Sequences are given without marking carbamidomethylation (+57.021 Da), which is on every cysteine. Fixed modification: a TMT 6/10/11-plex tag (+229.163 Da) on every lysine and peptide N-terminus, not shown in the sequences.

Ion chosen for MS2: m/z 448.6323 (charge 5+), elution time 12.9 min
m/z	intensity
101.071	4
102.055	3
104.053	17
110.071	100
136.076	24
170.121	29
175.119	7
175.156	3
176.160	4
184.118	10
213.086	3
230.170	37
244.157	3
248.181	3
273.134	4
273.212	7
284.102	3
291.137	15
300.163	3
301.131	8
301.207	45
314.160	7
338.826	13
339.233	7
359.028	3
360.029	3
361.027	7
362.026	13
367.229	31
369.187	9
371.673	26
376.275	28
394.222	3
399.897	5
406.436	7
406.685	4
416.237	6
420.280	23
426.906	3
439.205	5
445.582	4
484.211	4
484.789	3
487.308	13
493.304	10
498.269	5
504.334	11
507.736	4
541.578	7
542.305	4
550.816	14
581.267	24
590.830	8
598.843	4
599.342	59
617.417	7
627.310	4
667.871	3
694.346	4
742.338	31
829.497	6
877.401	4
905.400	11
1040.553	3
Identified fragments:
- 376.28: y1 +K
- 504.33: y2 +Q
- 617.42: y3 +I
- 829.50: y5 +PD
- 493.30: y6^2+ +R
- 550.82: y7^2+ +D
- 599.34: y8^2+ +P
- 399.90: y8^3+
- 667.87: y9^2+ +H
- 445.58: y9^3+
- 367.23: b1 +H
- 184.12: b1^2+
- 498.27: b2 +M
- 627.31: b3 +E
- 314.16: b3^2+
- 742.34: b4 +D
- 371.67: b4^2+
- 905.40: b5 +Y
- 541.58: b11^3+
- 487.31: y2-NH3
- 244.16: y2-NH3^2+
- 484.79: y6-NH3^2+
- 542.31: y7-NH3^2+
- 590.83: y8-NH3^2+
- 339.23: a1
- 877.40: a5
- 213.09: PD internal
- 273.13: YH-CO internal
- 301.13: YH internal
- 369.19: PDR internal
- 484.21: DRPD internal
- 581.27: PDRPD internal
- 101.07: imm(Q)
- 102.06: imm(E)
- 104.05: imm(M)
- 110.07: imm(H)
- 136.08: imm(Y)
- 230.17: whole tag
Best match: HMEDYHPDRPDIQK, near certain, 99%
Modified residues: only the fixed ones | Elemental formula: C92[13C]8H153N25[15N]2O29S | Calculated monoisotopic mass: 2238.1257 Da | Precursor error: -0.3 ppm | Explained intensity: 71% | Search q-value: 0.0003 | Protein's organism: Gallus gallus | Observed mass: 2238.125 Da | Residues the ladder does not order: P10-D11

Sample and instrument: The analysed material came from Gallus gallus. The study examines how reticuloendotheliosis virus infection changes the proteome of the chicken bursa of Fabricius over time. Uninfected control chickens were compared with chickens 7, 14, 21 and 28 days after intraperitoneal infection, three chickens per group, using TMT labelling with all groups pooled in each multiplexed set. Proteins were cut into peptides with trypsin. How were the spectra acquired? On Q Exactive Plus, using HCD.